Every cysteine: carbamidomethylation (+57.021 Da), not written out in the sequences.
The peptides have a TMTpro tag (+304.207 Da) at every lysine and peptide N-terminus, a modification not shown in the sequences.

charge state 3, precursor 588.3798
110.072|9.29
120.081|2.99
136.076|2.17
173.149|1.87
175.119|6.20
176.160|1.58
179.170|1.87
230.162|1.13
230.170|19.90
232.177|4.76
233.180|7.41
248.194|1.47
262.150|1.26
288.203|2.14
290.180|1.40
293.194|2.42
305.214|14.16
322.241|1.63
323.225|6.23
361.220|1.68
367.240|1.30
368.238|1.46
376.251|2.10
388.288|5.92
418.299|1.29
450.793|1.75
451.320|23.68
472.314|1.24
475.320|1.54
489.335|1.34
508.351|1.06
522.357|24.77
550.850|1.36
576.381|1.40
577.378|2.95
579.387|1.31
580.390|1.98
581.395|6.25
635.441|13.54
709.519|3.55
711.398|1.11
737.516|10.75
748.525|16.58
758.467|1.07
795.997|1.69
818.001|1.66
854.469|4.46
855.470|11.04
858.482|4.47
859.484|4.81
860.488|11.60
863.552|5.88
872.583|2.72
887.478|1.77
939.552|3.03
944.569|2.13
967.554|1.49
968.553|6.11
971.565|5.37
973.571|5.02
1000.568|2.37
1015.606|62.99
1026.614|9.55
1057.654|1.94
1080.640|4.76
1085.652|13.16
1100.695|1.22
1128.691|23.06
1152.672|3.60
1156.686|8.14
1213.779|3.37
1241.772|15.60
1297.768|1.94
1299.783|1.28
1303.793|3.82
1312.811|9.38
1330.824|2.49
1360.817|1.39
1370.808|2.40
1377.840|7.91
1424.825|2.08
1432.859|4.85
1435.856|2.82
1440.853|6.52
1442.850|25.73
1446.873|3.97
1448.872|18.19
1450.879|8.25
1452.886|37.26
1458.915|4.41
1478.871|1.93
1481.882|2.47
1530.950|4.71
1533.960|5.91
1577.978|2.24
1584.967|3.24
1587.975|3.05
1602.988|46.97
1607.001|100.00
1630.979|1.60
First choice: KYDIIAK
Estimated confidence: 99%
Alternatives: nothing close
Calculated mass: 1762.1174 Da
Cleavages seen: 6 of 6
From protein: Titin (TTN, A0A9F5I8Y1)
Residues: 11710-11716
Observed mass: 1762.118 Da
Order not fixed by the main ion series: none
Explained peaks:
  136.076 immonium Y
  305.214 intact tag
  450.793 b2++
  451.320 y1+
  522.357 y2+
  635.441 y3+
  709.519 a1+
  737.516 b1+
  748.525 y4+
  863.552 y5+
  872.583 a2+
  1015.606 b3+
  1026.614 y6+
  1100.695 a4+
  1128.691 b4+
  1213.779 a5+
  1241.772 b5+
  1312.811 b6+

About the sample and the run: Organism: Python bivittatus. Experimental condition: material: heart ventricle tissue; mixed: pooled feeding timepoints (TMT multiplex). Enzymatic digestion was performed using trypsin. The instrument in this experiment was Q Exactive HF-X. Where isotope peaks gave a fragment's charge, it was converted to its singly charged m/z.